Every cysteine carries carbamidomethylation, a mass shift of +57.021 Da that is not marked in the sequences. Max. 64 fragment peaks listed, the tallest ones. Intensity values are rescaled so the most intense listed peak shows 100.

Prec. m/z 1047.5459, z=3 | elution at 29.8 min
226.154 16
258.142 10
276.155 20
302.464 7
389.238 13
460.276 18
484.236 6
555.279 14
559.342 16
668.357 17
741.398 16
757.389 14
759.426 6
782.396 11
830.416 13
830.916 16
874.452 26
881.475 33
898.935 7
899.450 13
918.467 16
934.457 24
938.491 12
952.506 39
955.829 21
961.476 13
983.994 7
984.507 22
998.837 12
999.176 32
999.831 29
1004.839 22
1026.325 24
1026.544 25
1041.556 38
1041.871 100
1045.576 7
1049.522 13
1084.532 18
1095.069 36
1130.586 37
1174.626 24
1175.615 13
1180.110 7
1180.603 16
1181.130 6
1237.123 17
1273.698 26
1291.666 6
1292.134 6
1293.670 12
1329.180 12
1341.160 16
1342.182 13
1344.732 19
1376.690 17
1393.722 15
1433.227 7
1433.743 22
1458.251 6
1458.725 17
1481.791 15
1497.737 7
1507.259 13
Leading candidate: KPEEALNVAPSEKHEHAVEASKAEVAIEK
Reliability: near certain
Theoretical neutral mass: 3139.6150 Da
Cleavages seen: 21 of 28
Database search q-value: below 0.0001
Source protein: Uncharacterized protein (A0A7M7IMA8)
Residues: 117-145
Observed mass: 3139.616 Da
Residues whose order the peaks leave open: P10-E12, H14-E15, A20-K22, A23-E24
Peaks accounted for:
ion	m/z
b2	226.154
y2-H2O	258.142
y2	276.155
y3	389.238
y4	460.276
b4	484.236
b5	555.279
y5	559.342
b6	668.357
y14^2	741.398
b14-NH3^2	757.389
y7	759.426
b7	782.396
b15^2	830.416
b15^2+i	830.916
y16^2	874.452
b8	881.475
b16^2	898.935
b17^2	934.457
y17^2	938.491
b9	952.506
b18^2	983.994
y28^3	1004.839
p-H2O^3	1041.556
p-NH3^3	1041.871
y10	1045.576
y20^2	1095.069
y21^2	1130.586
y11	1174.626
y22^2	1180.110
y22^2+i	1180.603
y23^2	1237.123
y12	1273.698
b24^2	1291.666
y24^2	1293.670
y25^2	1329.180
b25^2	1341.160
y13	1344.732
b26^2	1376.690
b13	1393.722
b27^2	1433.227
y27^2	1458.251
y14	1481.791
b28^2	1497.737

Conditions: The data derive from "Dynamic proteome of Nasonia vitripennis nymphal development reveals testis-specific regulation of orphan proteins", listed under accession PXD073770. Sample: Nasonia vitripennis. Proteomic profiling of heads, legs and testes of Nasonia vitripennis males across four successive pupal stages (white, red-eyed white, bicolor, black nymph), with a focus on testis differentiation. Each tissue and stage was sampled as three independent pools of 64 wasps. Digestion was done with trypsin. Acquisition was done on Q Exactive HF.